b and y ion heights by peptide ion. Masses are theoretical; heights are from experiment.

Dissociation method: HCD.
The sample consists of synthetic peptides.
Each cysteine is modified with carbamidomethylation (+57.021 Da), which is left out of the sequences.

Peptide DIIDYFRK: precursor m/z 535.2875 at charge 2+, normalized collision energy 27
{147.113, 3%} y1
{229.118, 70%} b2
{303.214, 3%} y2
{307.176, 3%} y4^2
{342.202, 8%} b3
{364.690, 4%} y5^2
{421.232, 92%} y6^2
{450.282, 12%} y3
{457.229, 7%} b4
{477.774, 14%} y7^2
{613.346, 39%} y4
{728.373, 100%} y5
{841.457, 95%} y6
{923.462, 3%} b7

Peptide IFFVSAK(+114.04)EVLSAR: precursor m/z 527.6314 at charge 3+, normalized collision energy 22
{175.119, 1%} y1
{223.640, 1%} y4^2
{246.156, 2%} y2
{261.160, 33%} b2
{273.174, 1%} y5^2
{333.188, 13%} y3
{408.228, 8%} b3
{446.272, 17%} y4
{454.255, 1%} b7^2
{458.764, 4%} y7^2
{494.283, 5%} y8^2
{507.297, 3%} b4
{518.777, 3%} b8^2
{537.799, 24%} y9^2
{545.341, 7%} y5
{568.311, 3%} b9^2
{587.333, 18%} y10^2
{660.867, 100%} y11^2
{665.366, 1%} b6
{674.383, 8%} y6
{734.401, 23%} y12^2
{916.521, 1%} y7
{1036.546, 2%} b8
{1074.590, 3%} y9
{1135.615, 1%} b9

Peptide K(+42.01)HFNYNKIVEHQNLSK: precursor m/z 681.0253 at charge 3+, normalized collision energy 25
{147.113, 9%} y1
{234.145, 18%} y2
{308.172, 55%} b2
{477.754, 8%} y8^2
{534.296, 8%} y9^2
{544.288, 43%} b8^2
{589.330, 6%} y5
{593.822, 22%} b9^2
{658.343, 8%} b10^2
{726.389, 18%} y6
{726.873, 21%} b11^2
{732.346, 8%} b5
{793.918, 20%} y13^2
{846.389, 10%} b6
{855.432, 27%} y7
{867.452, 100%} y14^2
{904.466, 28%} b14^2
{935.982, 6%} y15^2
{947.982, 10%} b15^2
{954.500, 40%} y8
{974.484, 9%} b7
{1067.584, 17%} y9

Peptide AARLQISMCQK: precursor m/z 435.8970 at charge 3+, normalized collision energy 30
{143.081, 10%} b2
{147.113, 10%} y1
{206.637, 1%} b4^2
{270.666, 17%} b5^2
{275.171, 11%} y2
{283.625, 1%} y4^2
{299.183, 12%} b3
{327.141, 3%} y5^2
{370.724, 4%} b7^2
{412.267, 14%} b4
{435.202, 46%} y3
{540.325, 100%} b5
{566.242, 38%} y4
{582.305, 7%} y9^2
{617.823, 15%} y10^2
{653.275, 79%} y5
{653.409, 12%} b6
{740.441, 4%} b7
{766.359, 15%} y6